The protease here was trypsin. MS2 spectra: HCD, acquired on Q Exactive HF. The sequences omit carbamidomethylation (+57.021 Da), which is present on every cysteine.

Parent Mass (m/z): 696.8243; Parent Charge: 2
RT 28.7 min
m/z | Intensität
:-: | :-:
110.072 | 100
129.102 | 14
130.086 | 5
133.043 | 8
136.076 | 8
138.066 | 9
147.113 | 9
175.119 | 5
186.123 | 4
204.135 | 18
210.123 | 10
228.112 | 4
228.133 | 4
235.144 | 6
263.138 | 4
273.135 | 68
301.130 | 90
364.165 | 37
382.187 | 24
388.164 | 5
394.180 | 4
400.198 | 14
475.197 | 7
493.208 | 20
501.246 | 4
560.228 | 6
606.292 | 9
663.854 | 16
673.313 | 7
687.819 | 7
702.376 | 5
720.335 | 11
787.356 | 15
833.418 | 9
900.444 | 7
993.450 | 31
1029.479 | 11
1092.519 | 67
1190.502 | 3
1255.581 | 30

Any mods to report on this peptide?
Modifications to report: none.

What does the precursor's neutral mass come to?
Result 1391.634 Da; calc: (m/z − 1.00728) × 2.

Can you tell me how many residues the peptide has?
It contains 11 residues.

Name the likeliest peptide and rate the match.
HYVCLNIECGK [firm]

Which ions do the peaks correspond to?
110.072: H immonium
301.130: b2
273.135: a2
1092.519: y9
364.165: y3
993.450: y8
1255.581: y10
382.187: b3-H2O
493.208: y4
204.135: y2
787.356: b6
129.102: y1-H2O
400.198: b3
720.335: y6
1029.479: b8
833.418: y7
606.292: y5
147.113: y1
136.076: Y immonium
133.043: C(cam) immonium
687.819: p-H2O 2+
475.197: y4-H2O
673.313: b5
900.444: b7
235.144: int(YV-CO)
560.228: b4
130.086: y1-NH3
388.164: int(CLN)
186.123: y2-H2O
263.138: int(YV)
228.133: int(LN)
394.180: b6 2+
501.246: int(CLNI)

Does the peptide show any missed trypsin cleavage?
None.